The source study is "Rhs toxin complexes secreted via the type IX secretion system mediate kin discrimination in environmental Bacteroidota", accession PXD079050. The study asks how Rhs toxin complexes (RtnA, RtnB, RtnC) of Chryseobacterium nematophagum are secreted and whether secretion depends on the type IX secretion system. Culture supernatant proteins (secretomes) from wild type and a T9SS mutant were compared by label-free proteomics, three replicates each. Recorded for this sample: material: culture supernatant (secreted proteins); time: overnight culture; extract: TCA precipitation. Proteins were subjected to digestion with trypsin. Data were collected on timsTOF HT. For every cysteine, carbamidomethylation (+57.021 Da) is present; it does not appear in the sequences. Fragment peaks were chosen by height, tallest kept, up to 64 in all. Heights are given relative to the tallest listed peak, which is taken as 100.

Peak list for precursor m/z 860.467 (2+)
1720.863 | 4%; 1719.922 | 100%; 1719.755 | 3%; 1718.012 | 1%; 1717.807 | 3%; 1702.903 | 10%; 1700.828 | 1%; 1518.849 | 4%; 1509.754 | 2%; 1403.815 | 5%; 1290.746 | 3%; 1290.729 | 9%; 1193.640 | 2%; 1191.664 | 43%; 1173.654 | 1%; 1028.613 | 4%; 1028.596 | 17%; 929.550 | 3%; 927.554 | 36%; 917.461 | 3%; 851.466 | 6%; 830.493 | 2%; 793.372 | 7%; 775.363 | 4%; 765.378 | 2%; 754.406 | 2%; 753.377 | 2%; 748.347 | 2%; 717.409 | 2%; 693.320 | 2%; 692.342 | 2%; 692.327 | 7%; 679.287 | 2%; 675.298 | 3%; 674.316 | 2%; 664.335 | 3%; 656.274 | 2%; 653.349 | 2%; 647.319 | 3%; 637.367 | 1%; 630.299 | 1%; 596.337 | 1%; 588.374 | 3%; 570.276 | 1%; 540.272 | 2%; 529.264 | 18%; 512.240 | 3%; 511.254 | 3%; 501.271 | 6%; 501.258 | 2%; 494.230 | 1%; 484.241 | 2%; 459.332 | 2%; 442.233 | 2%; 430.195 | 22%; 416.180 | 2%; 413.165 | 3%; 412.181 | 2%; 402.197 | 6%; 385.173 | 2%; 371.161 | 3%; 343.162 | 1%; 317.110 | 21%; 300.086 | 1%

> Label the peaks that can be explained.
459.332: y4, 588.374: y5, 717.409: y6, 830.493: y7, 927.554: y8, 1028.596: y9, 1191.664: y10, 596.337: y10++, 1290.729: y11, 1403.815: y12, 1518.849: y13, 317.110: b3, 430.195: b4, 529.264: b5, 692.327: b6, 793.372: b7, 1173.654: y10-H2O, 300.086: b3-NH3, 412.181: b4-H2O, 413.165: b4-NH3, 511.254: b5-H2O, 512.240: b5-NH3, 674.316: b6-H2O, 675.298: b6-NH3, 775.363: b7-H2O, 402.197: a4, 501.271: a5, 664.335: a6, 765.378: a7, 851.466: precursor-H2O++, 1719.922: precursor, 343.162: int(NDL), 442.233: int(NDLV), 653.349: int(PIEEAI)

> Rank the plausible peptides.
SNDLVYTPIEEAIKK (prob. 0.99)